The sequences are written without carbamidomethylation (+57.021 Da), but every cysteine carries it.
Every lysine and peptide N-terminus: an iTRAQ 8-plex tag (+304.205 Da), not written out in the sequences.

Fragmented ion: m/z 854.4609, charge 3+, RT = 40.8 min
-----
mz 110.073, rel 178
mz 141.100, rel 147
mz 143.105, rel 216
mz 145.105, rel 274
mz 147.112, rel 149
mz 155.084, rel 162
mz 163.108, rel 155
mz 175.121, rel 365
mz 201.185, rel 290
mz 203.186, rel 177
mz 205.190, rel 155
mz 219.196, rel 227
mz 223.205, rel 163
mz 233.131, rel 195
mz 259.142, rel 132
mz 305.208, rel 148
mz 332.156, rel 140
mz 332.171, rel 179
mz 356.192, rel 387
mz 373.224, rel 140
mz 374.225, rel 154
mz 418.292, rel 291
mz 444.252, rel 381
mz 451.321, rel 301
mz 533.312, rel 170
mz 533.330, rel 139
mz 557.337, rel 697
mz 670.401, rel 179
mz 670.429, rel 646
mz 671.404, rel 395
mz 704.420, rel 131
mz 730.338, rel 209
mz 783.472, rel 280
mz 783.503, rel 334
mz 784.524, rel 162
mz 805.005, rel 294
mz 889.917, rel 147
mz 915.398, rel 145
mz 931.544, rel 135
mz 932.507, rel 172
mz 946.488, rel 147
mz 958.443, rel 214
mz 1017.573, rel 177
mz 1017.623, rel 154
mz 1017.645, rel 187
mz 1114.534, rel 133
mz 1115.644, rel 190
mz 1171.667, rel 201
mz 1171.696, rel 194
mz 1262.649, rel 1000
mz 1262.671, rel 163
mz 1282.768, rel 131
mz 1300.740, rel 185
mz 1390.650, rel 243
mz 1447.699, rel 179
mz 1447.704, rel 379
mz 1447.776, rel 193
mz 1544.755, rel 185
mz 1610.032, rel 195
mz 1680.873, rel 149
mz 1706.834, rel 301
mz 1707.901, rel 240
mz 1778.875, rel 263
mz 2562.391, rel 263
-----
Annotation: y1 175.121; y2-NH3 259.142; y3-NH3 356.192; y3 373.224; b1 418.292; y4 444.252; b2 533.330; y5 557.337; y6 670.429; b3-H2O 671.404; y7 783.503; b5 931.544; b14(2+) 946.488; y9 1017.623; y11 1171.696; b8 1262.649; b13 1778.875
Proposed sequence: IDRIEESDQGPYAIILAPTR
Confidence: 0.99
Mods: only the fixed ones; Bonds covered: 12 of 19; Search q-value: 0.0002; Observed mass: 2560.361 Da; Order not shown by the fragments: R3-E5, E6-D8, G10-P11, Y12-A13, P18-T19

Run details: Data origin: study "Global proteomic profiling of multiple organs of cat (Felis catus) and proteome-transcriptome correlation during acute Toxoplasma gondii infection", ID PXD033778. The analysed material came from Felis catus. Experimental condition: time: 7 days post-infection. Protease used: trypsin. Instrument of acquisition: TripleTOF 5600.